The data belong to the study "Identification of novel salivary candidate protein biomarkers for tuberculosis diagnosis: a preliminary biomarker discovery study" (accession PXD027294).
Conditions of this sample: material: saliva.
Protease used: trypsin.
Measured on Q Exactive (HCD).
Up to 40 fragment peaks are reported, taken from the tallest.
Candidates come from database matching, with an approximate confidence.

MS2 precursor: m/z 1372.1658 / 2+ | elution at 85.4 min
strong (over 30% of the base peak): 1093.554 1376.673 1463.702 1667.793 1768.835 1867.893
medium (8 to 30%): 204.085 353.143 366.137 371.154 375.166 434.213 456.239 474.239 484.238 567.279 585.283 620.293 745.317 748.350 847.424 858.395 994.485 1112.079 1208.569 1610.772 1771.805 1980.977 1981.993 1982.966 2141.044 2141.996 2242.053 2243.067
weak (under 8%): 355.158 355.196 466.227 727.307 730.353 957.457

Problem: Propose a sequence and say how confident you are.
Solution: ESATITC(cam)LVTGFSPADVFVQWMQR - secure

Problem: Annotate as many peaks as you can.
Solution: b4-H2O at 371.154, internal ITC(cam) at 375.166, y3 at 434.213, b5-H2O at 484.238, b6-H2O at 585.283, y4 at 620.293, b7-H2O at 745.317, y5 at 748.350, y6 at 847.424, b8-H2O at 858.395, b9-H2O at 957.457, y7 at 994.485, y8 at 1093.554, y9 at 1208.569, y11 at 1376.673, y12 at 1463.702, y13 at 1610.772, y14 at 1667.793, y15 at 1768.835, y16 at 1867.893, y17 at 1980.977, y17+i at 1981.993, y18 at 2141.044, y19 at 2242.053, y19+i at 2243.067